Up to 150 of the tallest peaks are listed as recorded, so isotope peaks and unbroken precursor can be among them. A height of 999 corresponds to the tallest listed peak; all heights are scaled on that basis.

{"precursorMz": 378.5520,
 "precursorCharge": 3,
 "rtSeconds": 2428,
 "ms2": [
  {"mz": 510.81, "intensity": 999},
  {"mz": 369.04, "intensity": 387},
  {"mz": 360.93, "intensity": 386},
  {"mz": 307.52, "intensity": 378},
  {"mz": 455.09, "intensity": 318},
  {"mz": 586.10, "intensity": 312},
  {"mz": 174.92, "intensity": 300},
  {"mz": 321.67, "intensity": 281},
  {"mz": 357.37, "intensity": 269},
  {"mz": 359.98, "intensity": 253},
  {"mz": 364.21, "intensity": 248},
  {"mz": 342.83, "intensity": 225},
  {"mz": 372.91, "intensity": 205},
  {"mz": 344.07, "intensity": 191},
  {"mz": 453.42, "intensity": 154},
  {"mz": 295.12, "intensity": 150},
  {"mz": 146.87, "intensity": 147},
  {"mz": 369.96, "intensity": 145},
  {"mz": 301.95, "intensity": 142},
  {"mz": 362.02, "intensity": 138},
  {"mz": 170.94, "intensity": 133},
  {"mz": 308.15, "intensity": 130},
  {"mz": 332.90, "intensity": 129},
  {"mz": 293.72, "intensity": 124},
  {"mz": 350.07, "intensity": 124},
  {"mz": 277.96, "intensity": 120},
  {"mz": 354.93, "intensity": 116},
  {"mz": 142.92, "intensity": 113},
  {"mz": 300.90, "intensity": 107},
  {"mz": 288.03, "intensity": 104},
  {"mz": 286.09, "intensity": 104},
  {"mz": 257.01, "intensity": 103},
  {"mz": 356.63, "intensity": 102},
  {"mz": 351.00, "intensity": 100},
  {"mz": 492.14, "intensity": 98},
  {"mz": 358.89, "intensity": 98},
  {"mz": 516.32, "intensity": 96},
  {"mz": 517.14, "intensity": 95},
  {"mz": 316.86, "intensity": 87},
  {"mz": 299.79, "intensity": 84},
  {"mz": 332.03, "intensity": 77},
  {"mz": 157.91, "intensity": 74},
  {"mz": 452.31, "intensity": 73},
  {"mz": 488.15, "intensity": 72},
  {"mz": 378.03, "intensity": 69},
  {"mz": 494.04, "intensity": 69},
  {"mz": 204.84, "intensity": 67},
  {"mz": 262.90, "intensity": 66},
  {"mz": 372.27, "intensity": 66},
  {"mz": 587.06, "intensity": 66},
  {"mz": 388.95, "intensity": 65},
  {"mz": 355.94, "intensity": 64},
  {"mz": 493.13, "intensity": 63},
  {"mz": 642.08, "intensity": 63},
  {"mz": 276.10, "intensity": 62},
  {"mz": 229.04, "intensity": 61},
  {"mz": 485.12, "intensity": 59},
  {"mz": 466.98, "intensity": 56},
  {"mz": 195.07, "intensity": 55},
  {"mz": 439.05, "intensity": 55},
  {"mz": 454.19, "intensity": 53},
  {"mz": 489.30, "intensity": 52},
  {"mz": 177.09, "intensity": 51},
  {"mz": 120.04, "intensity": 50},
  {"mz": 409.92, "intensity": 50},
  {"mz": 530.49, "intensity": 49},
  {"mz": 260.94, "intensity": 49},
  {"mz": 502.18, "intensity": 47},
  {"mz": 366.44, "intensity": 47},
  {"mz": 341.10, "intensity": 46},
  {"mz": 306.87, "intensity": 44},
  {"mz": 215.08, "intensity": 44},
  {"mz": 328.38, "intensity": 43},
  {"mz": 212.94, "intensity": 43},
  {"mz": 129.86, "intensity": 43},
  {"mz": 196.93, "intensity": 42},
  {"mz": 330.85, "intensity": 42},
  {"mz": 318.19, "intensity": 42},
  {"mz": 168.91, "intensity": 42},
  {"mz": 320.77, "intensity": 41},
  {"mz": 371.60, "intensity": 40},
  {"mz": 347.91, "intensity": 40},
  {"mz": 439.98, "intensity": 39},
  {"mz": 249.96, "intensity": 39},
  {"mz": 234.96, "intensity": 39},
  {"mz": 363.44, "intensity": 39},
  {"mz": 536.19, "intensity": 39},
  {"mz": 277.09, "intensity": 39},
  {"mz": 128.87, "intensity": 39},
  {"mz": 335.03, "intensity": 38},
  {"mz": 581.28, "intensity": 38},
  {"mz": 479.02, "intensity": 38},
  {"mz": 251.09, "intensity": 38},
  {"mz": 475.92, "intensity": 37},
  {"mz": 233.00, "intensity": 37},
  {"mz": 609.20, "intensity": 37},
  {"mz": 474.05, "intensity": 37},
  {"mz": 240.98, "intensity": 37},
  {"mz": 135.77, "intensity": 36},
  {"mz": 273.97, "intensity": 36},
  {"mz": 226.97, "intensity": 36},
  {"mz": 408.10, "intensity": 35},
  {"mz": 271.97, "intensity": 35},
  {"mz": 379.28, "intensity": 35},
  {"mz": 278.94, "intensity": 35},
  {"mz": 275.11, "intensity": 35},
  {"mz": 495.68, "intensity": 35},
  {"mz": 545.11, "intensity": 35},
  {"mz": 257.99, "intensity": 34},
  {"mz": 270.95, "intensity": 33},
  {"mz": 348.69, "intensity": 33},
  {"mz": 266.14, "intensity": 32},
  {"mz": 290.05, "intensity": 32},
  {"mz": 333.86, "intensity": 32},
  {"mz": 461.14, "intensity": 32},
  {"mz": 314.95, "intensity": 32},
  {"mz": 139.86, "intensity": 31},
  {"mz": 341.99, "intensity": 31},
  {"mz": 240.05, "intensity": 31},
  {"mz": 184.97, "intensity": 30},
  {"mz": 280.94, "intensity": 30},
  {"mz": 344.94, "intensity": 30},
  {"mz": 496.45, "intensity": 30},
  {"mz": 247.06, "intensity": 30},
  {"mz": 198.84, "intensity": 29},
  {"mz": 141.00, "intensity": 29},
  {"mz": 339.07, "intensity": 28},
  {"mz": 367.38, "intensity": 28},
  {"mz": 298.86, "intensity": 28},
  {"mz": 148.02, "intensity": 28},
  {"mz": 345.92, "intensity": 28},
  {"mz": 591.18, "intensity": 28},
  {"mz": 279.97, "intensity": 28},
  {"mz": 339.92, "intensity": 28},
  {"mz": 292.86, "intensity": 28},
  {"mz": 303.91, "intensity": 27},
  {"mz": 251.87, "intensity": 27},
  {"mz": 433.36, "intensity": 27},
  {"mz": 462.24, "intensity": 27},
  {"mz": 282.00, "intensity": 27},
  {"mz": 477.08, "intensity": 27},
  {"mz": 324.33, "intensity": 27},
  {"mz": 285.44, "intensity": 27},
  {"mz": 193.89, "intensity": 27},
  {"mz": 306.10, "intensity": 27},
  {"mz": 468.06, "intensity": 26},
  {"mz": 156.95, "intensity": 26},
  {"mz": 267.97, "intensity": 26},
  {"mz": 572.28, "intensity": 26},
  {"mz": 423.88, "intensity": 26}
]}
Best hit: INRLTM[Oxidation]LEK, good, 85%; or anything else, speculative, 15%
Modified residues: oxidation on M6
Precursor mass error: +5.9 ppm
Share of listed intensity explained: 9%
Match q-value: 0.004
Protein: Glycine--tRNA ligase beta subunit (glyS, P67031)
Organism: Escherichia coli
Precursor neutral mass: 1132.634 Da
Ions assigned: 510.81 -> y8^2, 299.79 -> b5^2

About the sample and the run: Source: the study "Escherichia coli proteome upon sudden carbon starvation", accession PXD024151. The sample under study is from Escherichia coli. Experimental condition: material: cells. The proteins had been digested by trypsin. Data were collected with CID fragmentation on LTQ Orbitrap Elite. Fragments were measured at unit resolution, so match them within 0.5 m/z.